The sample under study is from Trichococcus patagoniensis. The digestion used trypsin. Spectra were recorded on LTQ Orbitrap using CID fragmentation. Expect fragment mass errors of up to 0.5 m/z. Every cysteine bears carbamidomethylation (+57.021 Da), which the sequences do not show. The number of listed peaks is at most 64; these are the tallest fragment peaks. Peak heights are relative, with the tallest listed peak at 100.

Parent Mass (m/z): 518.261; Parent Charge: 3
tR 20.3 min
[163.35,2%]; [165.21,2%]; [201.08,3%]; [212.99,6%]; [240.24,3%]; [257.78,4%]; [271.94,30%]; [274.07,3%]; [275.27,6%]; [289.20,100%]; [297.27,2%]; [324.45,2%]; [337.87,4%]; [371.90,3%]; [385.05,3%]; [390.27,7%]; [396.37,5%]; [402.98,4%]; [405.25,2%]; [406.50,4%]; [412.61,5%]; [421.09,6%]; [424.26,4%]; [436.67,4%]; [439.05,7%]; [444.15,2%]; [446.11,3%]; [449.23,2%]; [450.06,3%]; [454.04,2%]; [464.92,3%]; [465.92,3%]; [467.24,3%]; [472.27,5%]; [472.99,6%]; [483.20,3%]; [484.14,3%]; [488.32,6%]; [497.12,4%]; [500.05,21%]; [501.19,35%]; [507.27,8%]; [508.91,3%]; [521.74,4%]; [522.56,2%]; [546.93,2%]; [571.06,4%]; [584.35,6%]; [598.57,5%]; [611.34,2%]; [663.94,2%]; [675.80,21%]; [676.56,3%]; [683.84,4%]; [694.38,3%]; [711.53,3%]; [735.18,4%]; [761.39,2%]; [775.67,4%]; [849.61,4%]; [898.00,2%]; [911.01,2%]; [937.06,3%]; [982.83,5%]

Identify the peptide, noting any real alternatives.
1. MAEAIKENIEYNK (highly likely)

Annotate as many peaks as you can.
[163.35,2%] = none; [165.21,2%] = none; [201.08,3%] = none; [212.99,6%] = none; [240.24,3%] = none; [257.78,4%] = none; [271.94,30%] = none; [274.07,3%] = none; [275.27,6%] = none; [289.20,100%] = none; [297.27,2%] = none; [324.45,2%] = none; [337.87,4%] = none; [371.90,3%] = none; [385.05,3%] = none; [390.27,7%] = none; [396.37,5%] = none; [402.98,4%] = none; [405.25,2%] = none; [406.50,4%] = none; [412.61,5%] = none; [421.09,6%] = none; [424.26,4%] = y3; [436.67,4%] = none; [439.05,7%] = none; [444.15,2%] = none; [446.11,3%] = none; [449.23,2%] = none; [450.06,3%] = none; [454.04,2%] = none; [464.92,3%] = none; [465.92,3%] = none; [467.24,3%] = none; [472.27,5%] = none; [472.99,6%] = none; [483.20,3%] = none; [484.14,3%] = none; [488.32,6%] = none; [497.12,4%] = none; [500.05,21%] = none; [501.19,35%] = b9(2+); [507.27,8%] = none; [508.91,3%] = none; [521.74,4%] = none; [522.56,2%] = none; [546.93,2%] = none; [571.06,4%] = none; [584.35,6%] = none; [598.57,5%] = none; [611.34,2%] = y10(2+); [663.94,2%] = none; [675.80,21%] = y11(2+); [676.56,3%] = none; [683.84,4%] = none; [694.38,3%] = none; [711.53,3%] = y12(2+); [735.18,4%] = none; [761.39,2%] = none; [775.67,4%] = none; [849.61,4%] = none; [898.00,2%] = none; [911.01,2%] = none; [937.06,3%] = none; [982.83,5%] = none

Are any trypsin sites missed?
Uncut after K6; total 1.

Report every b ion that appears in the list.
b9.

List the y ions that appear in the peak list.
y3, y10, y11 and y12.

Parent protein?
UDP-galactopyranose mutase (C8U37_10244, A0A2T5IQ39), residues 214 to 226.